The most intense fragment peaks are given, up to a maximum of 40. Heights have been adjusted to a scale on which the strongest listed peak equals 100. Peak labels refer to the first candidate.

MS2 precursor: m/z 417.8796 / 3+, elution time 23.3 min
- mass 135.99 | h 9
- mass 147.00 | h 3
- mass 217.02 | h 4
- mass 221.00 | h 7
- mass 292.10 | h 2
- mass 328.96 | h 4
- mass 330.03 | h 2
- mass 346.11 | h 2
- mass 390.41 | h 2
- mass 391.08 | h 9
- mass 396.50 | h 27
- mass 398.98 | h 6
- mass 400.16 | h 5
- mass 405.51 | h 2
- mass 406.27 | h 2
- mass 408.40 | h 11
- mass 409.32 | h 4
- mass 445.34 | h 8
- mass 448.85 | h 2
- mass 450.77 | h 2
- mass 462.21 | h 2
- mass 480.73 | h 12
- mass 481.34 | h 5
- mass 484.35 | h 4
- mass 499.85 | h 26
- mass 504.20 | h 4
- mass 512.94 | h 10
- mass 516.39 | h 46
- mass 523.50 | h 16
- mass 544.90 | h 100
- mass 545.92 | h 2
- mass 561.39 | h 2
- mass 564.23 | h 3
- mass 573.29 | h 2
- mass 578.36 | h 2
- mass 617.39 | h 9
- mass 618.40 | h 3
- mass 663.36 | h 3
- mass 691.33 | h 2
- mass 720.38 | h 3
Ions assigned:
147.00 y1
691.33 y5
445.34 y7^2
480.73 y8^2
516.39 y9^2
544.90 y10^2
221.00 b2
292.10 b3
462.21 b5
561.39 b6
135.99 Y immonium
Rank 1: YGAAVVLM[+15.9949]HM[+15.9949]K, 0.99
Monoisotopic mass: 1250.6152 Da; Precursor mass error: +1.5 ppm; Cleavages seen: 7 of 10; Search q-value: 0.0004

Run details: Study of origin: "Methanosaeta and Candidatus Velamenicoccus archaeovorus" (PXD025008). Metaproteomics of a methanogenic limonene-degrading enrichment culture containing Methanosaeta and the Omnitrophica (OP3) epibiont Candidatus Velamenicoccus archaeovorus, to study its predatory metabolism. Two replicate cultures were split by differential centrifugation into three cell fractions (10kS cells, 100S aggregates, 100S cells), each separated by SDS-PAGE into 10 gel slices. Sample conditions: run type: fraction series; organism: Methanosaeta and Candidatus Velamenicoccus archaeovorus (enrichment culture); material: cells; medium: methanogenic medium with limonene as carbon source; extract: 10 000 S pellet (10kS cells); fraction: gel slice 01. Digestion of the proteins employed trypsin. Precursors were fragmented using CID; instrument: LTQ Orbitrap Velos. The fragment scans are low resolution (about ±0.5 m/z).